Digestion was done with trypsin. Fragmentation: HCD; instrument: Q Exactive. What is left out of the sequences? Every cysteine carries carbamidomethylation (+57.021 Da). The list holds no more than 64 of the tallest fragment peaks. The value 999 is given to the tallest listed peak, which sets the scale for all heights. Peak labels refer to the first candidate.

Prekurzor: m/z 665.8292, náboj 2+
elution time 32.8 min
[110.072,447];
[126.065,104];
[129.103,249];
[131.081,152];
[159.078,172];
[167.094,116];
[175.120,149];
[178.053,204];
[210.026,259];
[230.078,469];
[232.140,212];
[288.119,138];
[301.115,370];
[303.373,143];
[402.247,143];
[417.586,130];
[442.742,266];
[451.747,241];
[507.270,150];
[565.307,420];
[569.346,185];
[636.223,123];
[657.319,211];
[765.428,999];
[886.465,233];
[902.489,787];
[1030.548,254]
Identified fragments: y1 (175.12), y2 (232.14), y4 (402.25), y5 (565.31), y7 (765.43), y8 (902.49), y8 2+ (451.75), y9 (1030.55), b2 (230.08), b3 (301.12), y8-H2O 2+ (442.74), prec-NH3 2+ (657.32), immonium H (110.07)
Peptide matches: {"NDAQHTVYGIGR": "99%"}
Mods: none
Molecular formula: C56H87N19O19
Calculated mass: 1329.6426 Da
Precursor error: +1.0 ppm
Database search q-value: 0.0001
Stretches of unproven order: N1-D2, T6-V7, G9-I10